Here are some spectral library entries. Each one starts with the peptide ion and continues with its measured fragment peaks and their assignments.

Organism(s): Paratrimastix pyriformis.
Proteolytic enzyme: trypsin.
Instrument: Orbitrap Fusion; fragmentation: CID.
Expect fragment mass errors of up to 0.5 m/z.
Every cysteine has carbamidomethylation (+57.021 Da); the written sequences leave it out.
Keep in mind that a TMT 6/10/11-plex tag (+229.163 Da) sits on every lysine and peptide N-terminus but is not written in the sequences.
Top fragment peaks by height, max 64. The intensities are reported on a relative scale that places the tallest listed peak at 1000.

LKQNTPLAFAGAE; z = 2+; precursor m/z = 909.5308
772.33 | 1000 "b10++"
736.76 | 979 "b9++"
836.36 | 890 "b12++"
800.84 | 869 "a3 or b11++"
663.19 | 773 "b8++"
627.60 | 414 "b7++"
901.13 | 264
1044.66 | 146
1043.68 | 145 "b5"
522.44 | 132
1325.87 | 110
822.53 | 97
775.30 | 87 "y8"
649.25 | 79
613.55 | 78
1254.86 | 76
723.08 | 68
722.45 | 64
887.85 | 63
1227.30 | 61
1253.85 | 55 "b7"
776.42 | 55 "y8 iso1"
1324.91 | 51 "b8"
1226.59 | 48
942.52 | 47 "b4"
837.74 | 46
737.94 | 46
888.68 | 45
758.40 | 42
845.44 | 40
1472.92 | 40
763.27 | 39
1045.52 | 39
943.45 | 38
829.96 | 36
628.95 | 36
560.26 | 35
898.13 | 34
877.49 | 34
828.39 | 33 "b3"
561.99 | 30
571.22 | 29
700.45 | 28 "b2"
494.22 | 28 "y5"
801.82 | 28
549.09 | 27
1217.68 | 27
714.65 | 26
727.79 | 25
891.78 | 25
792.51 | 24
1664.07 | 24
1021.40 | 24
791.84 | 24
1661.11 | 24
821.80 | 23
802.52 | 22
664.11 | 22
619.07 | 22
508.41 | 21
701.42 | 21
1128.62 | 20
892.43 | 20
664.76 | 20
Confidence: very strong

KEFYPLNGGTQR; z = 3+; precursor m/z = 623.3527
605.38 | 1000
690.36 | 586
548.82 | 568
654.87 | 542
513.85 | 440 "b4++"
560.32 | 413
857.21 | 373
499.92 | 366
499.26 | 362
855.97 | 328
842.40 | 312 "y8"
489.35 | 283
617.41 | 282 "precursor-H2O+++"
659.50 | 260
432.22 | 249 "b3++"
861.35 | 208
358.78 | 200 "b2++"
376.31 | 196
591.26 | 190
772.53 | 188
449.81 | 180
608.37 | 173
746.84 | 161
847.61 | 154 "b11++"
562.45 | 143 "b5++"
871.66 | 139
632.35 | 107 "y6"
804.44 | 105
732.98 | 101 "b9++"
611.30 | 94
811.06 | 90
676.06 | 85 "b7++"
518.13 | 80 "y5"
344.81 | 80
843.47 | 78 "y8 iso1"
418.34 | 77
1026.60 | 76 "b4"
761.42 | 70
797.22 | 67
596.76 | 62
640.96 | 62
689.33 | 61
745.32 | 59 "y7"
1005.48 | 57 "y9"
602.31 | 56
230.25 | 55
783.47 | 55 "b10++"
774.59 | 54
248.22 | 53
503.42 | 53 "y9++"
614.95 | 52
603.25 | 50
614.16 | 49
803.60 | 49
421.79 | 47 "y8++"
490.48 | 45
788.13 | 44
691.40 | 44
485.94 | 41
1152.59 | 40 "y10"
704.34 | 40 "b8++"
833.40 | 40
485.24 | 38
534.85 | 38
Confidence: very strong

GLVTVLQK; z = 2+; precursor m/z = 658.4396
817.50 | 1000 "y5"
617.32 | 907 "y3"
499.27 | 676 "b3"
400.23 | 644 "b2"
916.60 | 602 "y6"
699.31 | 570 "b5"
504.32 | 547 "y2"
812.51 | 516 "b6"
600.33 | 509 "b4"
1157.85 | 504
376.30 | 472 "y1"
649.58 | 433 "precursor-H2O++"
1158.83 | 432
716.37 | 380 "y4"
1160.79 | 356
940.63 | 350 "b7"
1161.74 | 332
372.32 | 292 "a2"
230.23 | 256
681.39 | 247 "b5-H2O"
1086.75 | 242
636.39 | 235
287.16 | 188 "b1"
471.25 | 146 "a3"
1159.76 | 137
1029.85 | 129 "y7"
958.63 | 112
487.28 | 110 "y2-NH3"
556.33 | 107
582.26 | 99 "b4-H2O"
671.34 | 96 "a5"
579.37 | 93
561.19 | 79
447.14 | 71
818.66 | 70 "y5 iso1"
500.24 | 67 "b3 iso1"
627.40 | 64
635.48 | 62
486.19 | 58 "y2-H2O"
581.35 | 58
912.70 | 56
601.07 | 50
1162.52 | 50
259.23 | 50 "a1"
580.35 | 47
1140.69 | 45
829.44 | 44
813.70 | 43 "b6 iso1"
572.22 | 42
1143.88 | 42
498.44 | 42
608.54 | 39
505.46 | 37 "y2 iso1"
377.16 | 36 "y1 iso1"
810.60 | 36
648.72 | 35
562.56 | 33
700.95 | 33
849.03 | 30
700.21 | 30 "b5 iso1"
957.56 | 29
804.55 | 27
816.50 | 27
698.19 | 27
Confidence: very strong

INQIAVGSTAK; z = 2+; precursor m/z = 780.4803
692.29 | 1000 "y5"
771.78 | 987 "precursor-H2O++"
759.43 | 838
862.50 | 804 "y7"
868.43 | 637 "b6"
698.32 | 612 "b4"
769.39 | 555 "b5"
1217.76 | 469 "y10"
585.28 | 449 "b3"
791.44 | 392 "y6"
975.67 | 327 "y8"
1404.90 | 316
1406.06 | 259
376.31 | 237 "y1"
343.17 | 213 "b1"
635.34 | 198 "y4"
1403.85 | 193
758.29 | 185
230.27 | 184
925.55 | 175 "b7"
670.43 | 170 "a4"
548.31 | 160 "y3"
762.60 | 158
457.20 | 149 "b2"
447.31 | 142 "y2"
748.23 | 123
687.26 | 112
1103.61 | 112 "y9"
557.30 | 111 "a3"
1012.54 | 110 "b8"
702.67 | 108
1113.65 | 105 "b9"
1184.99 | 104
869.69 | 103
753.78 | 100
315.28 | 100 "a1"
1330.88 | 95
1402.81 | 88
706.24 | 76
693.46 | 76 "y5 iso1"
1401.94 | 75
703.67 | 68
741.47 | 68 "a5"
1166.72 | 64 "b10-H2O"
749.91 | 62
474.29 | 60
699.38 | 58 "b4 iso1"
840.36 | 56
586.15 | 53 "b3 iso1"
1218.67 | 52 "y10 iso1"
752.58 | 52
792.46 | 51 "y6 iso1"
1202.61 | 48
768.26 | 47
648.41 | 46
872.27 | 44
722.97 | 44
1387.86 | 43
558.16 | 42
664.52 | 42
715.18 | 41
1086.71 | 40 "y9-NH3"
654.29 | 39
749.22 | 39
Confidence: very strong

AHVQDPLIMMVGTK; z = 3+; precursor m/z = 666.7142
733.00 | 1000 "b11++"
683.41 | 681 "b10++"
534.28 | 678 "y3"
617.88 | 637 "b9++"
761.50 | 477 "b12++"
552.33 | 425 "b8++"
477.30 | 221 "y2"
812.02 | 200 "b13++"
633.36 | 157 "y4"
376.30 | 157 "y1"
516.31 | 141 "y3-H2O"
495.86 | 135 "b7++ or y7-H2O++"
654.76 | 118
535.29 | 101 "y3 iso1"
895.59 | 90 "y6"
764.49 | 86 "y5"
615.35 | 81 "y4-H2O"
802.99 | 81 "b13-H2O++"
718.99 | 71
439.24 | 49
538.43 | 46
390.64 | 41 "b5++"
603.72 | 39
877.46 | 38
780.34 | 37 "b5"
478.28 | 35 "y2 iso1"
635.27 | 30
571.00 | 29
1103.65 | 29 "b8"
746.43 | 28 "y5-H2O"
634.37 | 27 "y4 iso1"
533.31 | 26
657.48 | 25
797.95 | 25
609.77 | 23 "y9++"
551.56 | 23
920.63 | 21
616.58 | 20
732.10 | 19
632.55 | 19
481.77 | 18
619.12 | 16
990.46 | 16
382.74 | 16
1008.64 | 15
682.35 | 14
645.93 | 14
789.52 | 13
660.56 | 13
517.41 | 13 "y3-H2O iso1"
247.30 | 12
698.39 | 12
600.76 | 12
377.28 | 11 "y1 iso1"
1234.74 | 11
448.25 | 11
788.52 | 11
747.49 | 10 "y5-H2O iso1"
791.41 | 10
781.19 | 10 "b5 iso1"
476.27 | 10
Confidence: very strong